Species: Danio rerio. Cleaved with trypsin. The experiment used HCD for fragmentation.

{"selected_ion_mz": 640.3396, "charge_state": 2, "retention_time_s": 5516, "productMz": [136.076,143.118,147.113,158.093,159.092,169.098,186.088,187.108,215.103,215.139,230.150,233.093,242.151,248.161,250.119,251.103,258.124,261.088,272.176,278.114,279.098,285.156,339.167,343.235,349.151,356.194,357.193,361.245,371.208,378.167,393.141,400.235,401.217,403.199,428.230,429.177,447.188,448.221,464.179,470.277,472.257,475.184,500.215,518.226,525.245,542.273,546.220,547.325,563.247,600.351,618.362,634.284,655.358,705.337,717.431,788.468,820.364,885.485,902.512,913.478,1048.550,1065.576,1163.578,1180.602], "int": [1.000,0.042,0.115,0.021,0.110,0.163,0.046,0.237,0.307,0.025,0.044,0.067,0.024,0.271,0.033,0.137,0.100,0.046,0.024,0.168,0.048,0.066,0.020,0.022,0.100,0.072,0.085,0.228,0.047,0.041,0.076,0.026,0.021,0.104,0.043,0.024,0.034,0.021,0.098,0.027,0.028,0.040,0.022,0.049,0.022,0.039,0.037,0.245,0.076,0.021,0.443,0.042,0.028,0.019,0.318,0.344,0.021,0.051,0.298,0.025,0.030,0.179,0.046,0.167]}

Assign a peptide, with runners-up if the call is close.
VDYNAVAWLTK
Posterior probability: 99%

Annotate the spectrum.
136.076 imm(Y), 147.113 y1, 158.093 internal NA-28, 159.092 imm(W), 186.088 internal NA, 187.108 a2, 215.103 b2, 215.139 internal LT, 230.150 y2-18, 242.151 internal AVA, 248.161 y2, 250.119 internal YN-28, 251.103 internal DY-28, 258.124 internal AW, 278.114 internal YN, 279.098 internal DY, 285.156 internal NAV, 343.235 y3-18, 349.151 internal YNA, 356.194 internal NAVA, 357.193 internal VAW, 361.245 y3, 371.208 internal AWL, 378.167 b3, 393.141 internal DYN, 401.217 internal WLT, 428.230 internal AVAW, 448.221 internal YNAV, 464.179 internal DYNA, 470.277 internal VAWL, 472.257 internal AWLT, 475.184 b4-17, 546.220 b5-17, 547.325 y4, 563.247 b5, 600.351 y5-18, 618.362 y5, 717.431 y6, 788.468 y7, 885.485 y8-17, 902.512 y8, 1048.550 y9-17, 1065.576 y9, 1163.578 y10-17, 1180.602 y10